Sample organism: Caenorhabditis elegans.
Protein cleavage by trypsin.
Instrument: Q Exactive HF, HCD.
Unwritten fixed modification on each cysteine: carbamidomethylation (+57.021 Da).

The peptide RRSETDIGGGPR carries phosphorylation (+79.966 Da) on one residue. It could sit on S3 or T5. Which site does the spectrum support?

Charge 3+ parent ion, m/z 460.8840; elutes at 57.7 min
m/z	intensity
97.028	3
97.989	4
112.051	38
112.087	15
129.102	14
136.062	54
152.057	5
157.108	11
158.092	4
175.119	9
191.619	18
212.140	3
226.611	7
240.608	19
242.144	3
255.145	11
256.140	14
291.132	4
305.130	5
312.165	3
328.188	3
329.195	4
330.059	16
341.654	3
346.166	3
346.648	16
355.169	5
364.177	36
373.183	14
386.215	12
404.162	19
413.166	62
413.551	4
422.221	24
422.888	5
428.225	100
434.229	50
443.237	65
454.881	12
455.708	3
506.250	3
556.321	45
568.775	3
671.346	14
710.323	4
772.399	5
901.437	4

The site that agrees with b3++ at 240.608, b4++ at 305.130 and y8 at 772.399 is S3 and not T5. Localized to S3: RRS[+79.9663]ETDIGGGPR.

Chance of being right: 99%
Interpreted peaks:
ion	m/z
imm R-NH3	112.087
b2++	157.108
y1-NH3	158.092
y1	175.119
b3-H3PO4++	191.619
b3++	240.608
y2-NH3	255.145
b4-H3PO4++	256.140
b4++	305.130
y3-NH3	312.165
y3	329.195
b5-H2O++	346.648
b6-H3PO4++	364.177
y4	386.215
b6-H2O++	404.162
b6++	413.166
p-H3PO4+++	428.225
y5	443.237
p-H2O+++	454.881
b10-H3PO4++	506.250
y6	556.321
y7	671.346
y8	772.399
y9	901.437